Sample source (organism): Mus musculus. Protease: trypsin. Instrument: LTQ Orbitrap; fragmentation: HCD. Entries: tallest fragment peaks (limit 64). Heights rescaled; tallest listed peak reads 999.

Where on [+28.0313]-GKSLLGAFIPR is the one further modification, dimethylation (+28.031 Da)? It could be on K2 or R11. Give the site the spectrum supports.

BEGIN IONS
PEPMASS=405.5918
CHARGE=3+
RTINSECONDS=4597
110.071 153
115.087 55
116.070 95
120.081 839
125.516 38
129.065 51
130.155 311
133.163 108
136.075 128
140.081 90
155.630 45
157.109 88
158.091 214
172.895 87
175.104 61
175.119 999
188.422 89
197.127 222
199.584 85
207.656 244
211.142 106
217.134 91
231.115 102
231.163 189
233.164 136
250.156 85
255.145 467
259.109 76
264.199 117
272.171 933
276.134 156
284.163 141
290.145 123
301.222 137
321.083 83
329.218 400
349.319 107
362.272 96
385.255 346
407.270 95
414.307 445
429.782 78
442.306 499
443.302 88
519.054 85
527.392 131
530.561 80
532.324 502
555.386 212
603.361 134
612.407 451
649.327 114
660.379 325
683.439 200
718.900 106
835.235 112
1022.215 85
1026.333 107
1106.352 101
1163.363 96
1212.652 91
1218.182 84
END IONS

The observation of y1 at 175.119, b4 at 442.306 and y4 at 532.324 is consistent with K2 and inconsistent with R11. The peptide is [+28.0313]-GK[+28.0313]SLLGAFIPR; the site is K2.

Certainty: 90%
Marked peaks:
ion	m/z
imm. F	120.081
internal GA	129.065
y1-18	157.109
y1-17	158.091
y1	175.119
internal IP	211.142
y2-17	255.145
y2	272.171
internal GAF	276.134
a3	301.222
b3	329.218
y3	385.255
a4	414.307
b4	442.306
a5	527.392
y4	532.324
b5	555.386
y5	603.361
b6	612.407
y6	660.379
b7	683.439